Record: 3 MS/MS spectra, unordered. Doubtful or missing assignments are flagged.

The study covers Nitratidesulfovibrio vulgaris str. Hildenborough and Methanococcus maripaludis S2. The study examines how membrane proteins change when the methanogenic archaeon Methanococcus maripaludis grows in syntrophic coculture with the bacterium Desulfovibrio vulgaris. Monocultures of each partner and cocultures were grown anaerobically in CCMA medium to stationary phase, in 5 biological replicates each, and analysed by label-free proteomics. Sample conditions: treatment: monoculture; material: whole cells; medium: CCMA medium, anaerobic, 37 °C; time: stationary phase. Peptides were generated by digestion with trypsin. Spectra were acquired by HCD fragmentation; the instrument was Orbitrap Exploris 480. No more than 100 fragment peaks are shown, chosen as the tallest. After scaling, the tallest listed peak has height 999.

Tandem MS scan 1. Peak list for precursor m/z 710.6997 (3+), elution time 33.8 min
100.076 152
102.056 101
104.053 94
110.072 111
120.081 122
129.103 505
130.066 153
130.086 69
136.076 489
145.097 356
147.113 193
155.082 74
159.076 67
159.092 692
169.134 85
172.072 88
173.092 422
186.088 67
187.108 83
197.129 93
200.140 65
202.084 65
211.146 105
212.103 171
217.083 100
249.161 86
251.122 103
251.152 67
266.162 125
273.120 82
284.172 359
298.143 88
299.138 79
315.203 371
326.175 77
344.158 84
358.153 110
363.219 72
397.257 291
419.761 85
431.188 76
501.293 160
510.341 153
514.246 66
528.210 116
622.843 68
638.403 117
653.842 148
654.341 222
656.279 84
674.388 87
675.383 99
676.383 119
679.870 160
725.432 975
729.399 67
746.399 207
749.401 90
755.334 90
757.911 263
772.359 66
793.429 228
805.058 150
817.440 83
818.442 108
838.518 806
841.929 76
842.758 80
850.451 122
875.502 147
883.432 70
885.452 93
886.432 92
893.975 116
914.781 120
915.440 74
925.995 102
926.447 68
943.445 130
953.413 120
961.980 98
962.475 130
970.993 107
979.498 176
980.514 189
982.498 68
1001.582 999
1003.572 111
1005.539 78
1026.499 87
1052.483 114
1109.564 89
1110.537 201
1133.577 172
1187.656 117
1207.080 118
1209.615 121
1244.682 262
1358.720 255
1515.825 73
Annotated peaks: 147.113 y1 +K, 284.172 y2 +H, 397.257 y3 +L, 510.341 y4 +I, 638.403 y5 +Q, 725.432 y6 +S, 363.219 y6 2+, 838.518 y7 +L, 419.761 y7 2+, 1001.582 y8 +Y, 501.293 y8 2+, 1187.656 y9 +W, 1244.682 y10 +G, 622.843 y10 2+, 1358.720 y11 +N, 679.870 y11 2+, 729.399 y12 2+ +V, 757.911 y13 2+ +G, 793.429 y14 2+ +A, 850.451 y15 2+ +N, 893.975 y16 2+ +S, 979.498 y18 2+ +GN, 173.092 b2 +AT, 344.158 b4 +GN, 431.188 b5 +S, 772.359 b9, 129.103 y1-H2O, 130.086 y1-NH3, 266.162 y2-H2O, 749.401 y13-NH3 2+, 841.929 y15-NH3 2+, 885.452 y16-NH3 2+, 970.993 y18-NH3 2+, 155.082 b2-H2O, 212.103 b3-H2O, 528.210 b6-NH3, 755.334 b9-NH3, 145.097 a2, 159.076 int. TG, 172.072 int. GN, 186.088 int. NA, 202.084 int. NS, 251.152 int. LH, 273.120 int. TGN, 358.153 int. NGW, 110.072 imm H, 136.076 imm Y, 159.092 imm W
Plausible peptides:
  ATGNSNAGVNGWYLSQILHK | 50%
  ATGNSNAGVNGWYLSQLLHK | 50%

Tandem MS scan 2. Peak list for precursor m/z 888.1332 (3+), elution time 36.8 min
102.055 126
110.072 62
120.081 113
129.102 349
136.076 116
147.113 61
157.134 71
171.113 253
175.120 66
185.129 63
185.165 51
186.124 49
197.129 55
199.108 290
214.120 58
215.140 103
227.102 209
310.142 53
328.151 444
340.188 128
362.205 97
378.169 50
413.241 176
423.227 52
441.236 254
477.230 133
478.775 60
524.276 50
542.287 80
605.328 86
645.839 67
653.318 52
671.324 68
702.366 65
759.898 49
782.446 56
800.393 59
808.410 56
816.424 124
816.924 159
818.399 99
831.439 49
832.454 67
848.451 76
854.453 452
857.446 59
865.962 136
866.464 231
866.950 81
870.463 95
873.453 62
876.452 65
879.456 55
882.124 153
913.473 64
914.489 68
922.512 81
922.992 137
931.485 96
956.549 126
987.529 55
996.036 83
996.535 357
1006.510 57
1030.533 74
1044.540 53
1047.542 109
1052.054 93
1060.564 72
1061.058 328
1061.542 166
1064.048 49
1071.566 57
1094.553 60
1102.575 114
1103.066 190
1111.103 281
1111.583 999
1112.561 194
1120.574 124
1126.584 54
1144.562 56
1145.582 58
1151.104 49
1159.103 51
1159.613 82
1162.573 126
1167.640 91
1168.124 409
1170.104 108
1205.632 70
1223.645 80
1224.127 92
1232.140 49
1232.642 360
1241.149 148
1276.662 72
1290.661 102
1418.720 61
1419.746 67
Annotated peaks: 147.113 y1 +K, 362.205 y3 +NT, 477.230 y4 +D, 605.328 y5 +K, 832.454 y7 +NL, 1047.542 y9 +TN, 524.276 y9 2+, 1162.573 y10 +D, 1290.661 y11 +K, 645.839 y11 2+, 1418.720 y12 +Q, 816.924 y14 2+ +N(+0.98)V, 866.464 y15 2+ +V, 922.992 y16 2+ +L, 996.535 y17 2+ +F, 1061.058 y18 2+ +E, 1111.583 y19 2+ +T, 1168.124 y20 2+ +I, 1232.642 y21 2+ +E, 199.108 b2 +TP, 328.151 b3 +E, 441.236 b4 +I, 542.287 b5 +T, 671.324 b6 +E, 818.399 b7 +F, 931.485 b8 +L, 1030.533 b9 +V, 1145.582 b10 +N(+0.98), 808.410 b14 2+, 1151.104 b20 2+, 129.102 y1-H2O, 1144.562 y10-H2O, 857.446 y15-H2O 2+, 914.489 y16-NH3 2+, 987.529 y17-H2O 2+, 1052.054 y18-H2O 2+, 1102.575 y19-H2O 2+, 1103.066 y19-NH3 2+, 1159.103 y20-H2O 2+, 1159.613 y20-NH3 2+, 1223.645 y21-H2O 2+, 1224.127 y21-NH3 2+, 310.142 b3-H2O, 423.227 b4-H2O, 653.318 b6-H2O, 800.393 b7-H2O, 913.473 b8-H2O, 171.113 a2, 413.241 a4, 882.124 p-H2O 3+, 197.129 int. IT-H2O, 215.140 int. IT, 227.102 int. PE, 340.188 int. PEI, 378.169 int. TEF, 102.055 imm E, 120.081 imm F
Plausible peptides:
  TPEITEFLVN(+0.98)VQKDTNNLKDNTK | 55%
  TPEITEFLVNVQ(+0.98)KDTNNLKDNTK | 25%
  TPEITEFLVNVQKDTNNLKDNTK at M+1 | 15%
Organism: Methanococcus maripaludis

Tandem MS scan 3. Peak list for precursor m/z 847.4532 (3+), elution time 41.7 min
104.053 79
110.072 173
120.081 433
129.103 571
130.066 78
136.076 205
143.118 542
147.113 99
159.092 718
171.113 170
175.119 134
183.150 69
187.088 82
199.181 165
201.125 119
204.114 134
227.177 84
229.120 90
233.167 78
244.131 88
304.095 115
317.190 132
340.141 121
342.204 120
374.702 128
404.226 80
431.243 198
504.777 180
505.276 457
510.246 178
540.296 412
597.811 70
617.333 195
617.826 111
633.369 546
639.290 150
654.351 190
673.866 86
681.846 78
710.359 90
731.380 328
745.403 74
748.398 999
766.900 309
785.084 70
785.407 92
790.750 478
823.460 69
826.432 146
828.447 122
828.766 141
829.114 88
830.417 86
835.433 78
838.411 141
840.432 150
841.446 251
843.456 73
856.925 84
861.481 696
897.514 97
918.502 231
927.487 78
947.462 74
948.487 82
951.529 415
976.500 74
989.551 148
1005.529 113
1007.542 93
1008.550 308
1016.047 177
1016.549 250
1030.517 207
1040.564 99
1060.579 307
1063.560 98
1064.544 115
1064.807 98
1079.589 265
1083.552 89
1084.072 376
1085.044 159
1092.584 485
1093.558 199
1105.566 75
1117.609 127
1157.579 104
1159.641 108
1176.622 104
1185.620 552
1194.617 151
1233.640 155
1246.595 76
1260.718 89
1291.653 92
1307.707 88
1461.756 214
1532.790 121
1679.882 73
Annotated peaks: 175.119 y1 +R, 404.226 y3 +QT, 505.276 y4 +T, 633.369 y5 +K, 317.190 y5 2+, 748.398 y6 +D, 374.702 y6 2+, 861.481 y7 +I, 431.243 y7 2+, 1008.550 y8 +F, 504.777 y8 2+, 1079.589 y9 +A, 540.296 y9 2+, 1194.617 y10 +D, 597.811 y10 2+, 1307.707 y11 +L, 654.351 y11 2+, 951.529 y16 2+, 1016.047 y17 2+ +E, 1092.584 y18 2+ +H(+15.99), 1185.620 y19 2+ +W, 790.750 y19 3+, 828.447 y20 3+ +L, 171.113 b2 +GL, 510.246 b4 +WH(+15.99), 639.290 b5 +E, 1005.529 b8 +PLR, 1233.640 b10 +LD, 673.866 b11 2+ +L, 1461.756 b12 +D, 731.380 b12 2+, 1532.790 b13 +A, 766.900 b13 2+, 840.432 b14 2+ +F, 1007.542 y17-NH3 2+, 1084.072 y18-NH3 2+, 143.118 a2, 841.446 p-H2O 3+, 201.125 int. LD-CO, 229.120 int. LD, 244.131 int. DK, 340.141 int. WH(+15.99), 342.204 int. LDL, 110.072 imm H, 120.081 imm F, 159.092 imm W, 1016.549 y17 2+ 13C
Plausible peptides:
  GLWH(+15.99)EPLRLDLDAFIDKTQTR | 80%
  GLW(+15.99)HEPLRLDLDAFIDKTQTR | 10%
Organism: Methanococcus maripaludis